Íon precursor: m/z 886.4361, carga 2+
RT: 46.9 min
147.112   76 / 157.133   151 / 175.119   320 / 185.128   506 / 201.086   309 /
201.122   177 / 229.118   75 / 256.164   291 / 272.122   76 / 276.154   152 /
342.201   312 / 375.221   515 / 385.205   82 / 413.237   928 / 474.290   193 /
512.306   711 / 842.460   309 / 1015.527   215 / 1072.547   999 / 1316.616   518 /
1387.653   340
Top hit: ALAEAN(+0.98)EGPSLQ(+0.98)DVVEK 98%
Modified residues: deamidation on N6 and deamidation on Q12 | Calculated mass: 1770.8523 Da | Precursor mass error: +3.0 ppm | Backbone bonds with an ion: 10 of 16
Annotated peaks: 147.11 y1; 276.15 y2; 375.22 y3; 474.29 y4; 1015.53 y9; 1072.55 y10; 1316.62 y12; 1387.65 y13; 185.13 b2; 256.16 b3; 385.21 b4; 157.13 a2; 201.09 int AE; 201.12 int SL; 229.12 int VE; 272.12 int AEA

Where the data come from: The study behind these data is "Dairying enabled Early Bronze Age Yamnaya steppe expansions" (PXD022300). Experimental condition: organism: Homo sapiens; material: dental calculus (ancient). The digesting enzyme was trypsin. Instrument | Q Exactive HF.